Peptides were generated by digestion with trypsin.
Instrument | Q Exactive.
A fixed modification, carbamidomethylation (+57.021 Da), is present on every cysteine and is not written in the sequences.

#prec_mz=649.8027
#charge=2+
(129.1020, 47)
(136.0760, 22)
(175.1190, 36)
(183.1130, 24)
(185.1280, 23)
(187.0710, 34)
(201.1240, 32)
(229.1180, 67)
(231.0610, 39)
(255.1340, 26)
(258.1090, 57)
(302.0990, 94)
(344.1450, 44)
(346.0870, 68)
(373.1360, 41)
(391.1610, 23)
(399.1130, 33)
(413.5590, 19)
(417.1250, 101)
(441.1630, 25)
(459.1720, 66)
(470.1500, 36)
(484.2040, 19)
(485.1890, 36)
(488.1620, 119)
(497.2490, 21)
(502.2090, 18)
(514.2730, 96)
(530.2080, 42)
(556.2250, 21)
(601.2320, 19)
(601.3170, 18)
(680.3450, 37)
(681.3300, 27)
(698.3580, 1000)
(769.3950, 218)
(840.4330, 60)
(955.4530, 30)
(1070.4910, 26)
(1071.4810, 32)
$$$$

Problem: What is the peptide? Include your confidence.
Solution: LDDDAAPSPAGNR
Probability: 99%

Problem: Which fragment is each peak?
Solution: 175.1190 = y1; 187.0710 = internal DA; 201.1240 = a2; 229.1180 = b2; 231.0610 = internal DD; 258.1090 = internal DAA; 302.0990 = internal DDA; 344.1450 = b3; 346.0870 = internal DDD; 373.1360 = internal DDAA; 417.1250 = internal DDDA; 441.1630 = b4-H2O; 459.1720 = b4; 497.2490 = y5-NH3; 514.2730 = y5; 530.2080 = b5; 680.3450 = y7-H2O; 681.3300 = y7-NH3; 698.3580 = y7; 769.3950 = y8; 840.4330 = y9; 955.4530 = y10; 1070.4910 = y11

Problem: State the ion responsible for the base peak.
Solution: m/z 698.3580 is y7: the last 7 residues (PSPAGNR), charge 1+.

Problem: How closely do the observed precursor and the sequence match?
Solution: The calculated m/z equals 649.8022; accordingly, the error equals +0.8 ppm.

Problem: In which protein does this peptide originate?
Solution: Tex-like N-terminal domain protein (C7S16_0905, A0AAW9CWN4, Burkholderia thailandensis), residues 726 to 738.